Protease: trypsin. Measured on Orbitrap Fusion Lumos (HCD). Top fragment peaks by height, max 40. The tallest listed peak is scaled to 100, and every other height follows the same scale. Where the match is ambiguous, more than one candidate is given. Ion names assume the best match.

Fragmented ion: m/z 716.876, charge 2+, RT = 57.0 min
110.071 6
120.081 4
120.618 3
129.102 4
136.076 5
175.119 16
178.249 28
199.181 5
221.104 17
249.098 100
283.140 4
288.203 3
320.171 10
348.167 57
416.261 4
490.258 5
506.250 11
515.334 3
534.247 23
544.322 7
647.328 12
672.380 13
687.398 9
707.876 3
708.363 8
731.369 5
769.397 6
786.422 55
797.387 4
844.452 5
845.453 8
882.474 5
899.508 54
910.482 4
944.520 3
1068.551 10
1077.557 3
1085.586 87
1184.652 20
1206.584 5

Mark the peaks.
y1 (175.119), y2 (288.203), y3 (416.261), y4 (544.322), y5 (672.380), y6 (786.422), y7 (899.508), y8 (1085.586), y9 (1184.652), b2 (249.098), b3 (348.167), b4 (534.247), b5 (647.328), y6-NH3 (769.397), y7-NH3 (882.474), y8-NH3 (1068.551), a2 (221.104), a3 (320.171), a4 (506.250), precursor-H2O^2 (707.876), precursor-NH3^2 (708.363), Imm-H (110.071)

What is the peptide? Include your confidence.
#1 (-17.03)-QHVWLNQQQLR	0.99

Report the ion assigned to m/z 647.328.
The annotation at m/z 647.328 is b5, which stands for the first 5 residues (QHVWL), charge 1+.

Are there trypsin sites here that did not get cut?
None were missed.

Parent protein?
Indolepyruvate oxidoreductase subunit IorA (Moth_0935, Q2RJY7), residues 202 to 212 (not unique: other genes encoding it, 1).

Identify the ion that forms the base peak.
m/z 249.098, ion b2, the first 2 residues (QH), charge 1+.